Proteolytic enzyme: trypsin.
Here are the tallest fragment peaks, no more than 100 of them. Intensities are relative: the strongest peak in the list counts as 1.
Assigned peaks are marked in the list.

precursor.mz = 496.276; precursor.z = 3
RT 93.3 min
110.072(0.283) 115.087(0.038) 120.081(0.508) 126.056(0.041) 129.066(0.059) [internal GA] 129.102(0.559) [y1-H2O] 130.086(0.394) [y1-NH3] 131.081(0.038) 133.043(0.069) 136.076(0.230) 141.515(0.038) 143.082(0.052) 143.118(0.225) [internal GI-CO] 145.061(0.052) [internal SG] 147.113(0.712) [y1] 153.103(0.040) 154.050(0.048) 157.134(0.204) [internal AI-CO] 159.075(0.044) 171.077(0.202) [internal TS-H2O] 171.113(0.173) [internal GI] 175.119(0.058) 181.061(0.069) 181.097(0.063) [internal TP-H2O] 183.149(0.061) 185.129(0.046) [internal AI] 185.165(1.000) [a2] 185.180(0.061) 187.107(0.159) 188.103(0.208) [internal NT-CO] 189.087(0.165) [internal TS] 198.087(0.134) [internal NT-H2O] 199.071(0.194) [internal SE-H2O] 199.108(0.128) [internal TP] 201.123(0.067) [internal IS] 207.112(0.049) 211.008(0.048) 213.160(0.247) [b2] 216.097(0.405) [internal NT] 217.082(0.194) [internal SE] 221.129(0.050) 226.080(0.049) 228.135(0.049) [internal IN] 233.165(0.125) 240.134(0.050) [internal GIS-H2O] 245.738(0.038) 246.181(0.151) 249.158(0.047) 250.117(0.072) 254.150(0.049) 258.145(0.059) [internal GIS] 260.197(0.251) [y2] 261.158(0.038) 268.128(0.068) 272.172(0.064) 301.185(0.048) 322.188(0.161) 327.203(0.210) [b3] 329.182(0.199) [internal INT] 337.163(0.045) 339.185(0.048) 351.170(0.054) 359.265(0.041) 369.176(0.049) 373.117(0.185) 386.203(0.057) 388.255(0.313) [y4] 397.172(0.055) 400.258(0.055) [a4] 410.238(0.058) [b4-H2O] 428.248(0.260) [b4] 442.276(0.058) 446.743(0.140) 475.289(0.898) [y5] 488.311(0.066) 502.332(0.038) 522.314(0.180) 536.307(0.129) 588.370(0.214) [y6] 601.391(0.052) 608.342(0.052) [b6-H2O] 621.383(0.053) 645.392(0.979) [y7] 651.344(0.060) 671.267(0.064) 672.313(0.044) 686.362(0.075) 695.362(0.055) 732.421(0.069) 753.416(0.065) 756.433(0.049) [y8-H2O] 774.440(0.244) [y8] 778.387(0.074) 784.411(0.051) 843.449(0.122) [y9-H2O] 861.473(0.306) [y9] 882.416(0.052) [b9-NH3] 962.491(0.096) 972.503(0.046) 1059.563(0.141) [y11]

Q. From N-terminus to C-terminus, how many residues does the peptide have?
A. Length: 15 residues.

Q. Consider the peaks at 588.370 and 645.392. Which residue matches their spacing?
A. The gap equals 57.022 and corresponds to glycine (G), which has a residue mass of 57.021.

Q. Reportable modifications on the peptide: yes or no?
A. Nope.

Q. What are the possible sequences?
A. {"VINTPTSEGISGAIK": "high, 99%"}

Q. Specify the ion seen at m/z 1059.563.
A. At m/z 1059.563 the ion is y11, which denotes the last 11 residues (PTSEGISGAIK), charge 1+.

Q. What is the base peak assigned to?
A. m/z 185.165 corresponds to a2, i.e. the first 2 residues (VI), charge 1+, minus CO.

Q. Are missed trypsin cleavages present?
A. The peptide contains none.

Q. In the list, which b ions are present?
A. b2, b3 and b4.